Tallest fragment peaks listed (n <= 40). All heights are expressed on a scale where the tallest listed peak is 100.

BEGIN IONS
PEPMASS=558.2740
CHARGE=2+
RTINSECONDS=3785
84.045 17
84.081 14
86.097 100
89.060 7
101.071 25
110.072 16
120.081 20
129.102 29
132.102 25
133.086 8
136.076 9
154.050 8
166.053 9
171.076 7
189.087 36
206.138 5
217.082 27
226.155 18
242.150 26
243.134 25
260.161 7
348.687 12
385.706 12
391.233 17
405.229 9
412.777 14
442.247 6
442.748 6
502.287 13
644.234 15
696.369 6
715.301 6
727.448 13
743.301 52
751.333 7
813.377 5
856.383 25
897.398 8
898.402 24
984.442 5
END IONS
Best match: M(ox)EHTEVLQL (prob. 99%)
Modifications: oxidation on M1
Chemical formula: C47H78N12O17S
Monoisotopic mass: 1114.5329 Da
Bonds covered: 4 of 8
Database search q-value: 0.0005
Source protein: Mucosa-associated lymphoid tissue lymphoma translocation protein 1 (MALT1, Q9UDY8)
Measured neutral mass: 1114.533 Da
Order not fixed by the main ion series: M1-E5
Marked peaks:
m/z 84.05: imm E-H2O
m/z 86.10: imm L/I
m/z 101.07: imm Q
m/z 110.07: imm H
m/z 132.10: y1
m/z 242.15: y2-H2O
m/z 243.13: y2-NH3
m/z 260.16: y2
m/z 644.23: b5
m/z 743.30: b6
m/z 856.38: b7
m/z 984.44: b8

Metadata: The sample was obtained from Homo sapiens. Conditions of this sample: strain: HMy2.C1R transfected with HLA-B*40:02; material: B lymphoblastoid cells; extract: HLA class I-bound peptides (W6/32 immunoaffinity, acid elution). Sample preparation did not include digestion with a protease. Fragment spectra were generated by HCD and measured on Q Exactive.